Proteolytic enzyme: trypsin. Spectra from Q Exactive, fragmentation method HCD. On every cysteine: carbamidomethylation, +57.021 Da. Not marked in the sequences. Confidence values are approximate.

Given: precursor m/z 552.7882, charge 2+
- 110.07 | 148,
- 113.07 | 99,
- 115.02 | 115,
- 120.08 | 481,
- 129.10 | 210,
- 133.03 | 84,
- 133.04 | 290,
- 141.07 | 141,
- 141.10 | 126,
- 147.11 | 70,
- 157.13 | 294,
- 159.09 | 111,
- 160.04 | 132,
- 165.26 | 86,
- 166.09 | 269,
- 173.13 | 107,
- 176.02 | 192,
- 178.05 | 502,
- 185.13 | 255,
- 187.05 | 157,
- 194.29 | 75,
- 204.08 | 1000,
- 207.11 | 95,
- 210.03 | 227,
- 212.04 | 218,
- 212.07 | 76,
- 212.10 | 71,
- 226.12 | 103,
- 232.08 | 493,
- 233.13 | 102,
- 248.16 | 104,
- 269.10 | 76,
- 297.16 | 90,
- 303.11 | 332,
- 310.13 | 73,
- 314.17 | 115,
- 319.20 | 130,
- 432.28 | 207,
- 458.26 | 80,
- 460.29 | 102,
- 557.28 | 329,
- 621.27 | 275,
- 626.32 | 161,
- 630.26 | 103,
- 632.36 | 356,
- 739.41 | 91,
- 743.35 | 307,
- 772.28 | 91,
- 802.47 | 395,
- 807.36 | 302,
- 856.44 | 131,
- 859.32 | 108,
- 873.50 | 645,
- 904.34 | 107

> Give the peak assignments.
ion	m/z
y1+ +K	147.11
y2+ +T	248.16
y3+ +A	319.20
y4+ +L	432.28
y6+ +AE	632.36
y8+ +GL	802.47
y9+ +A	873.50
b2+ +CA	232.08
b3+ +A	303.11
y1-H2O+	129.10
a1+	133.04
a2+	204.08
int(LAE)	314.17

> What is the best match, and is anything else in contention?
CAAGLAELATK, secure

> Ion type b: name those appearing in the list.
b2 and b3.

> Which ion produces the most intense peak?
m/z 204.08, ion a2+, the first 2 residues (CA), charge 1+, minus CO.

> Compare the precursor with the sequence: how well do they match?
A theoretical m/z of 552.7895 puts the error at -2.4 ppm.

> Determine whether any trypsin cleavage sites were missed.
The peptide contains none.